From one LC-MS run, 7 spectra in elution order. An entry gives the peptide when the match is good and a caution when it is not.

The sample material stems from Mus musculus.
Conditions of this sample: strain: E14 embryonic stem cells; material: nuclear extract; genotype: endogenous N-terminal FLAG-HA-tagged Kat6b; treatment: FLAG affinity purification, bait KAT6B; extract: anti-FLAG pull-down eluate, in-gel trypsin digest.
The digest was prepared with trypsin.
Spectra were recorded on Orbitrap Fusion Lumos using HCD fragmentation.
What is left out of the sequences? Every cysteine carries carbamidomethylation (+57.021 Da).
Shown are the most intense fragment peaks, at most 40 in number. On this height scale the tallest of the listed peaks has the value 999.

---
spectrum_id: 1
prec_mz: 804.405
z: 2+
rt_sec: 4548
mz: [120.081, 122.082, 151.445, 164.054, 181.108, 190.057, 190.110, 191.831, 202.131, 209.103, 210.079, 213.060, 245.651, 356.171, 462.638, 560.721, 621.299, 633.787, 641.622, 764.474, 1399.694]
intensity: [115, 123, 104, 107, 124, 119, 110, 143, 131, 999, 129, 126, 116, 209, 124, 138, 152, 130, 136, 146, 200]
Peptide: AHFFVEDATTASALK, 60% / another sequence or form, 40%
Precursor neutral mass: 1606.795 Da
Identified fragments: b2 (209.103), b3 (356.171), y13 (1399.694), a2 (181.108), immonium F (120.081)

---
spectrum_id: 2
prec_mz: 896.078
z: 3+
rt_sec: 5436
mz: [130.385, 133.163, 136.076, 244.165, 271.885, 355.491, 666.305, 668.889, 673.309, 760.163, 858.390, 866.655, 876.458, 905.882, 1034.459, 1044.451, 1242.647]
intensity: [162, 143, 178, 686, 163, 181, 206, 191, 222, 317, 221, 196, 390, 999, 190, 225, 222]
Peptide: LLEYM(ox)PLPPEEAENGENAGNEEPK, 90%
Modified residues: oxidation on M5; Calculated mass: 2685.2116 Da; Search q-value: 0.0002; Species: Mus musculus; Precursor neutral mass: 2685.212 Da
Identified fragments: y17^2+ (905.882), y2 (244.165), y10 (1044.451), y6 (673.309), y8 (858.390), b5 (666.305), immonium Y (136.076)

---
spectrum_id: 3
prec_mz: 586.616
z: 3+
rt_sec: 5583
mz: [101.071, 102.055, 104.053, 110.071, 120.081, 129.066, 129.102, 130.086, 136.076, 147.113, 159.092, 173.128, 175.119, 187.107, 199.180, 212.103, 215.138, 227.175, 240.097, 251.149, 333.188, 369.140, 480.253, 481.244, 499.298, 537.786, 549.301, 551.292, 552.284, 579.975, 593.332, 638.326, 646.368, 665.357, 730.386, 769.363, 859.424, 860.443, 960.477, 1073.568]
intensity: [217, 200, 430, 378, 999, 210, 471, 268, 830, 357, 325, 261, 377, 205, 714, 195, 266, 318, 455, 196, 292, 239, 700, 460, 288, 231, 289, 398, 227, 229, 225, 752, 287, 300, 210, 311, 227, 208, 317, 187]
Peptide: LLSVTSDEGSMSAFTGR, 90%
Modified residues: none; Calculated mass: 1756.8302 Da; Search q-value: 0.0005; Species: Mus musculus; Precursor neutral mass: 1756.826 Da
Identified fragments: immonium F (120.081), y6 (638.326), a2 (199.180), y4 (480.253), immonium M (104.053), y5 (551.292), y1 (175.119), b2 (227.175), y7 (769.363), y3 (333.188), immonium E (102.055)
Probable co-eluting peptide: QQEIALITEHLMTTK/3 at m/z 585.98, with y1 (147.113), y5 (593.332), y6 (730.386), y8 (960.477), y9 (1073.568)

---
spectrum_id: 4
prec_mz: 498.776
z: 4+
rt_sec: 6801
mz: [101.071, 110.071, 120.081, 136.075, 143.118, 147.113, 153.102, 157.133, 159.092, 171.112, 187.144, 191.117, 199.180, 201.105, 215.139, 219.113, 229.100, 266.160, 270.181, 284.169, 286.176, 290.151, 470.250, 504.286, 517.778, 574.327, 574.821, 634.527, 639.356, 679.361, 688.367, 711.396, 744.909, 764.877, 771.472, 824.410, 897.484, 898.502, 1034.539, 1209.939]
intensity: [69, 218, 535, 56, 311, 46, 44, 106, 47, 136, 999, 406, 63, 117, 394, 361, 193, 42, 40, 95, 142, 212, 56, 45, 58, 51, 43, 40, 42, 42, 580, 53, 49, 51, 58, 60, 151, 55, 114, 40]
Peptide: TLAFAIPMIHSVLQWHK, 99%
Modified residues: none; Calculated mass: 1991.0815 Da; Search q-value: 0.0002; Species: Mus musculus; Precursor neutral mass: 1991.075 Da
Identified fragments: a2 (187.144), y11^2+ (688.367), immonium F (120.081), AF-CO internal (191.117), b2 (215.139), AF internal (219.113), immonium H (110.071), AFA internal (290.151), PM internal (229.100), y7 (897.484), b3 (286.176), PM-CO internal (201.105), y8 (1034.539), y2 (284.169), immonium Q (101.071), y8^2+ (517.778), y3 (470.250), y5 (711.396), y9^2+ (574.327), y12^2+ (744.909), immonium W (159.092), y1 (147.113), b5 (504.286), y11-H2O^2+ (679.361), y2-H2O (266.160)

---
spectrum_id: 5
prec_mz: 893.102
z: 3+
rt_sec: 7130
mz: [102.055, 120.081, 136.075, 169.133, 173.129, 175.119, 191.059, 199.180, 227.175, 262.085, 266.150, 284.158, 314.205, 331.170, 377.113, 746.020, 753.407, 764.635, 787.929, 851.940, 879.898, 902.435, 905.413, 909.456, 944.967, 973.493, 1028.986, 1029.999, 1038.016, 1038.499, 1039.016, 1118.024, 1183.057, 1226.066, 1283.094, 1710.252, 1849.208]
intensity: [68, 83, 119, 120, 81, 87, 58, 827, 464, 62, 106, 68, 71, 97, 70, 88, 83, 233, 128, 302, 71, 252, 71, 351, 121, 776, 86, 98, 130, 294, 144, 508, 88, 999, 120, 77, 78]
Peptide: ILSECEGADEIEFLAEGSWRPIR, 90%
Modified residues: only the fixed ones; Calculated mass: 2676.2854 Da; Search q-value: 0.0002; Species: Mus musculus; Precursor neutral mass: 2676.284 Da
Identified fragments: y21^2+ (1226.066), a2 (199.180), y17^2+ (973.493), y19^2+ (1118.024), b2 (227.175), y15^2+ (909.456), y14^2+ (851.940), y18^2+ (1038.016), y16^2+ (944.967), y1 (175.119), immonium F (120.081), b3 (314.205), SEC internal (377.113), immonium E (102.055)

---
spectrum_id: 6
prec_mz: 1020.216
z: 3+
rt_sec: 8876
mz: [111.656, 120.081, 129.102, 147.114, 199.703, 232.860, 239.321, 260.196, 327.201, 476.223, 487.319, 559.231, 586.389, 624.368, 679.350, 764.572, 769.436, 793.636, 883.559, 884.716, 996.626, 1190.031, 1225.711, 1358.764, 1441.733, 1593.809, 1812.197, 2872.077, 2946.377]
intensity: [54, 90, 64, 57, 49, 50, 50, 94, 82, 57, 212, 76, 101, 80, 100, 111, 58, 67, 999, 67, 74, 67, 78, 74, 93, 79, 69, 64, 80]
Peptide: VPTKLESLMGSVDLFSEDNIPSLVNILK, 90%
Modified residues: none; Calculated mass: 3057.6308 Da; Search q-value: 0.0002; Species: Mus musculus; Precursor neutral mass: 3057.626 Da
Identified fragments: y8 (883.559), y4 (487.319), y5 (586.389), b13^2+ (679.350), y2 (260.196), immonium F (120.081), PTK internal (327.201), PSLVNI internal (624.368), y11 (1225.711), y9 (996.626), y1-H2O (129.102), y1 (147.114)

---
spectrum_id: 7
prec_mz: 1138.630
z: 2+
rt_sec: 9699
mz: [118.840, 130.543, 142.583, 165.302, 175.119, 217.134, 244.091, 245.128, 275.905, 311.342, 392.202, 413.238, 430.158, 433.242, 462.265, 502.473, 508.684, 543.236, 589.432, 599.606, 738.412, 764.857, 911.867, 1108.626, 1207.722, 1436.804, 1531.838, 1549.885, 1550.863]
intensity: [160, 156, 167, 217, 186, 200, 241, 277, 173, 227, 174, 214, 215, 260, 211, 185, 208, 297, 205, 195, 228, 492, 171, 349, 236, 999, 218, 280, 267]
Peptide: DQADLLALGTAVGSILLYSTVR, 90%
Modified residues: none; Calculated mass: 2275.2424 Da; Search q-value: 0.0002; Species: Mus musculus; Precursor neutral mass: 2275.245 Da
Identified fragments: y14 (1436.804), y10 (1108.626), b5 (543.236), y15 (1549.885), b2 (244.091), y6 (738.412), b4 (430.158), ADLL internal (413.238), y4 (462.265), y1 (175.119)